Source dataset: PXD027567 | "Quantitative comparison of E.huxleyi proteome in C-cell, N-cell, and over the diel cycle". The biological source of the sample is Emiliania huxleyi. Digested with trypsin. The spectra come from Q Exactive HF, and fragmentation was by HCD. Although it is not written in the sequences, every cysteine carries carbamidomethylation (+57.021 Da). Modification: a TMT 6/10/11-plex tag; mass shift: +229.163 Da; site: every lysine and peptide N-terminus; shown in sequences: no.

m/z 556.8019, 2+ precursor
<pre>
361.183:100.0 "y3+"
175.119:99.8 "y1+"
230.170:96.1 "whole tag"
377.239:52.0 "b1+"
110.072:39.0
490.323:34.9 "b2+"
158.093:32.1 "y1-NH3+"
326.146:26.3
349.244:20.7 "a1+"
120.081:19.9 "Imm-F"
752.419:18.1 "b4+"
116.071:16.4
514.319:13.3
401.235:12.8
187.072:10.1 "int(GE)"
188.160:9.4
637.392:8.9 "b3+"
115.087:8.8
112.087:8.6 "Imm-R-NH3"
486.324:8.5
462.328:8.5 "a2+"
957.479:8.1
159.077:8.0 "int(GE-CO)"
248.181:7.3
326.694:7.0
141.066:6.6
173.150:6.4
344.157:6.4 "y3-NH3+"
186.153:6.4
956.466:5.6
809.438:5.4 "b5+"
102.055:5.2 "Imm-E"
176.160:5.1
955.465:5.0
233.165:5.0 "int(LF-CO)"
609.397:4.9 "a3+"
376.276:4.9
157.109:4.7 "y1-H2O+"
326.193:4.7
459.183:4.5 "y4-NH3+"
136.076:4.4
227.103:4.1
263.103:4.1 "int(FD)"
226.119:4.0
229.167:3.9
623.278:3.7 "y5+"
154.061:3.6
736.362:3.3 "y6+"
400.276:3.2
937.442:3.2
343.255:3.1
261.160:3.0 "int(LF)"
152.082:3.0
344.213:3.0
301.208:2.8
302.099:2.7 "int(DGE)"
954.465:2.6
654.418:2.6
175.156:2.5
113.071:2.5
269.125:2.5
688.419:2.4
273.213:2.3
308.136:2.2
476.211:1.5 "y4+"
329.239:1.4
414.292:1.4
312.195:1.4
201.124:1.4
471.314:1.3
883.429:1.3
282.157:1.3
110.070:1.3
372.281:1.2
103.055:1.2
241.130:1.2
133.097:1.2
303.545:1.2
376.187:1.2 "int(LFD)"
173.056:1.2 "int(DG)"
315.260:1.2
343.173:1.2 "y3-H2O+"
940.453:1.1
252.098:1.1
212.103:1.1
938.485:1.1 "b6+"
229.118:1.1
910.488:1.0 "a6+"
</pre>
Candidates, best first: {"FLFDGER": 0.99}
Modified residues: only the fixed ones
Elemental formula: C49[13C]4H78N11[15N]O14
Theoretical neutral mass: 1111.5865 Da
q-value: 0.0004